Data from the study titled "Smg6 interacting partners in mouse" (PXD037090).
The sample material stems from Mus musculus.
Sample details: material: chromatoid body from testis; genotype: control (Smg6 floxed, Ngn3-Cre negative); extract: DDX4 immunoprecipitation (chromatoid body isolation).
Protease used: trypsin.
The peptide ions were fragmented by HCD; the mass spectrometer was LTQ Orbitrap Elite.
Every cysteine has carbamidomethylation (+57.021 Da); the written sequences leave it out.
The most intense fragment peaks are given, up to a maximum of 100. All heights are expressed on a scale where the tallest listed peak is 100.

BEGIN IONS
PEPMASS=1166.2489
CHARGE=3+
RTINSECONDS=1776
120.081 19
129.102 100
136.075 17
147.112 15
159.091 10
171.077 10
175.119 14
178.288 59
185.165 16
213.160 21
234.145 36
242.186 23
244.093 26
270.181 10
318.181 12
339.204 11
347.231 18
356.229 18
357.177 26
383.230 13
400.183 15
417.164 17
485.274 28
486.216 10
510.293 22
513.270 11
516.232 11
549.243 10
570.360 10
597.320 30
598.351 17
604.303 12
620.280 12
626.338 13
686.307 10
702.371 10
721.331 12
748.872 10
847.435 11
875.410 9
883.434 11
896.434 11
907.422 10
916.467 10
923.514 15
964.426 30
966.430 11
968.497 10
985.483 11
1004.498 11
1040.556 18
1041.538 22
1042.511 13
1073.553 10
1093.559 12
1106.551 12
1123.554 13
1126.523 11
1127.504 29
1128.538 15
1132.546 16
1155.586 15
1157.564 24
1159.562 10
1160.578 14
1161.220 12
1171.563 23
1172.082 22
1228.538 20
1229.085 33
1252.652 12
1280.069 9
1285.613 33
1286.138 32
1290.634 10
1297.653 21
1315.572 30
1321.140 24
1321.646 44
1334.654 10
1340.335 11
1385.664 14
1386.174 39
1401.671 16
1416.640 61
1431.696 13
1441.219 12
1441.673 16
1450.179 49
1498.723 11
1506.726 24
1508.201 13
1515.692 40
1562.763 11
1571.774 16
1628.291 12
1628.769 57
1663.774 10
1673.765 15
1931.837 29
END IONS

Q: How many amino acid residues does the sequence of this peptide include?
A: It contains 30 residues.

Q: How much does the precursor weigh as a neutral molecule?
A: The m/z less the proton mass (1.00728), all multiplied by 3, is 3495.725 Da.

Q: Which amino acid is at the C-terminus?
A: Lysine, written K.

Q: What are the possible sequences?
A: LKNEIEEALDMEFLQQQADRGDLNVSYLSK
Posterior probability: 0.99

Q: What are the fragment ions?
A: 129.10 y1-H2O | 1450.18 y25²⁺ | 1321.65 y23²⁺ M+1 | 1386.17 y24²⁺ M+1 | 234.15 y2 | 1229.09 y21²⁺ | 1285.61 y22²⁺ | 597.32 y5 | 485.27 b4 | 357.18 NEI internal | 1321.14 y23²⁺ | 1506.73 y26²⁺ | 242.19 b2 | 1171.56 y20²⁺ | 1041.54 y18²⁺ | 510.29 y4 | 120.08 immonium F | 1040.56 b9 | 356.23 b3 | 347.23 y3 | 136.08 immonium Y | 598.35 b5 | 1441.67 y25-NH3²⁺ | 400.18 GDLN internal | 1155.59 b10 | 923.51 y8 | 147.11 y1 | 1385.66 y24²⁺ | 1160.58 precursor-NH3³⁺ | 1123.55 b19²⁺ | 626.34 y11²⁺ | 1628.29 y28²⁺ | 339.20 b3-NH3 | 847.44 y15²⁺ | 1562.76 b13 | 570.36 a5 | 486.22 NEIE internal

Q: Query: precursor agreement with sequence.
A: The expected m/z is 1166.2470, making the error +1.6 ppm.

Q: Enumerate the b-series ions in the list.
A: b2, b3, b4, b5, b9, b10, b13 and b19.

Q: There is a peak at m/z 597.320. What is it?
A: The annotation at m/z 597.320 is y5, which stands for the last 5 residues (SYLSK), charge 1+.